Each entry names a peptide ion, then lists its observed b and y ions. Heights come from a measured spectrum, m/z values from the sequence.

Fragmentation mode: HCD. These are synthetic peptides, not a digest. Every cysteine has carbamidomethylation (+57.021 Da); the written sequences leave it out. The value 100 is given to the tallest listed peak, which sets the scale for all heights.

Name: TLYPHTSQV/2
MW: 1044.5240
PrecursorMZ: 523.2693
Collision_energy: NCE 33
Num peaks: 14
118.0863 15 y1
215.1390 98 b2
246.1448 6 y2
333.1768 6 y3
378.2024 4 b3
416.2034 3 y7^2+
434.2245 6 y4
571.2834 87 y5
612.3140 3 b5
668.3362 95 y6
800.3937 3 b7
831.3995 100 y7
928.4523 5 b8
944.4836 4 y8

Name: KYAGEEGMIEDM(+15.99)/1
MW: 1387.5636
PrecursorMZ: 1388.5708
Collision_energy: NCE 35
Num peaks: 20
166.0532 9 y1
281.0802 24 y2
292.1656 8 b2
363.2027 16 b3
410.1228 12 y3
420.2242 7 b4
523.2068 13 y4
549.2667 42 b5
654.2473 4 y5
678.3093 58 b6
711.2688 5 y6
735.3308 24 b7
840.3114 4 y7
866.3713 100 b8
979.4553 64 b9
1026.3755 2 y9
1097.4126 2 y10
1108.4979 31 b10
1223.5249 36 b11
1260.4758 1 y11

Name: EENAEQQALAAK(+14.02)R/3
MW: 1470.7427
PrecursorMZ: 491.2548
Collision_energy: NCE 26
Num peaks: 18
175.1190 3 y1
230.1555 3 y4^2+
259.0925 8 b2
286.6976 2 y5^2+
322.2161 8 y6^2+
373.1354 2 b3
386.2454 19 y7^2+
388.2667 2 y3
450.2747 61 y8^2+
459.3038 4 y4
514.7960 100 y9^2+
550.3146 71 y10^2+
572.3879 4 y5
607.3360 89 y11^2+
643.4250 5 y6
671.8573 6 y12^2+
771.4835 3 y7
899.5421 1 y8

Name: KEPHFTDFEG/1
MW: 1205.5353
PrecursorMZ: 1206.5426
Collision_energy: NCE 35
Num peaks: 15
205.0819 3 y2
258.1448 6 b2
352.1503 3 y3
355.1976 3 b3
492.2565 32 b4
568.2249 3 y5
639.3250 28 b5
715.2933 8 y6
740.3726 12 b6
852.3522 35 y7
855.3995 24 b7
949.4050 100 y8
1002.4680 13 b8
1078.4476 3 y9
1131.5105 13 b9

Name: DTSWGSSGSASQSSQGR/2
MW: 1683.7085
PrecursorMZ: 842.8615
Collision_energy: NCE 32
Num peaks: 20
175.1190 10 y1
217.0819 10 b2
232.1404 17 y2
304.1139 6 b3
360.1990 11 y3
447.2310 19 y4
490.1932 2 b4
534.2631 35 y5
547.2147 5 b5
634.2467 3 b6
662.3217 18 y6
691.3082 8 y14^2+
749.3536 46 y7
820.3907 32 y8
907.4228 29 y9
964.4443 61 y10
1051.4763 56 y11
1138.5083 45 y12
1195.5298 100 y13
1381.6091 6 y14

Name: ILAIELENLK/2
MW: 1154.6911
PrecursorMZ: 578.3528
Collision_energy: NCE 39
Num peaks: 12
147.1128 17 y1
227.1754 100 b2
260.1969 17 y2
298.2125 34 b3
374.2398 44 y3
503.2824 28 y4
540.3392 1 b5
616.3665 35 y5
745.4091 44 y6
858.4931 27 y7
929.5302 56 y8
1042.6143 11 y9

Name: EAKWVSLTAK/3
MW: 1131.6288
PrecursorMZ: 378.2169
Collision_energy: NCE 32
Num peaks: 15
147.1128 68 y1
160.1024 2 y3^2+
216.6445 2 y4^2+
218.1499 63 y2
319.1976 100 y3
329.1819 9 b3
351.1845 5 b6^2+
432.2816 33 y4
502.3004 3 y9^2+
515.2612 10 b4
519.3137 69 y5
614.3297 2 b5
618.3821 5 y6
701.3617 2 b6
804.4614 4 y7

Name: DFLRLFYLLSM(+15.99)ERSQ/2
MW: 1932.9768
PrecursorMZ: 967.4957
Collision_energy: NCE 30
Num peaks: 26
147.0764 6 y1
263.1026 21 b2
376.1867 7 b3
390.2096 32 y3
519.2521 11 y4
532.2878 23 b4
534.7975 1 b8^2+
645.3719 6 b5
666.2875 2 y5
753.3196 12 y6
779.9059 2 y12^2+
792.4403 10 b6
836.4480 4 y13^2+
850.9451 15 b13^2+
866.4036 11 y7
894.4611 11 b14^2+
909.9822 100 y14^2+
955.5036 11 b7
979.4877 7 y8
1068.5876 10 b8
1142.5510 7 y9
1181.6718 15 b9
1268.7037 5 b10
1289.6195 6 y10
1402.7035 6 y11
1544.7817 1 b12

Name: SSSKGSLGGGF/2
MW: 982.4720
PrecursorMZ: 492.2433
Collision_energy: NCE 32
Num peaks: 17
166.0863 100 y1
175.0713 11 b2
223.1077 45 y2
224.1135 4 b5^2+
280.1292 5 y3
337.1506 6 y4
447.2198 3 b5
450.2347 2 y5
534.2518 7 b6
594.2882 4 y7
647.3359 4 b7
704.3574 2 b8
722.3832 5 y8
761.3788 7 b9
809.4152 16 y9
818.4003 14 b10
896.4472 4 y10

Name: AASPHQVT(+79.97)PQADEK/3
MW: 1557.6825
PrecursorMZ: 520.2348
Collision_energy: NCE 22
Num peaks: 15
143.0815 34 b2
147.1128 4 y1
230.1135 13 b3
276.1554 20 y2
327.1663 35 b4
344.1690 26 y6^2+
462.2195 5 y4
464.2252 4 b5
616.7690 40 y10^2+
642.2744 8 b12^2+
665.2953 43 y11^2+
687.3308 24 y6
691.3522 5 b7
708.8114 100 y12^2+
744.3300 30 y13^2+

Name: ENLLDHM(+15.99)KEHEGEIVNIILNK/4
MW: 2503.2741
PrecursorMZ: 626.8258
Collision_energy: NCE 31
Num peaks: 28
147.1128 18 y1
244.0928 16 b2
244.1656 8 y4^2+
261.1557 53 y2
300.7076 2 y5^2+
357.1768 10 b3
357.7291 2 y6^2+
374.2398 83 y3
407.2633 1 y7^2+
487.3239 100 y4
526.9000 2 b13^3+
564.5947 2 b14^3+
600.4079 39 y5
635.6318 2 b16^3+
640.6718 2 y16^3+
679.0141 2 y17^3+
714.4509 81 y6
716.7088 2 y18^3+
722.3468 5 b6
725.3250 6 b12^2+
754.4094 7 y13^2+
789.8463 49 b13^2+
813.5193 12 y7
846.3883 67 b14^2+
869.3822 2 b7
895.9225 22 b15^2+
952.9440 30 b16^2+
1009.4860 6 b17^2+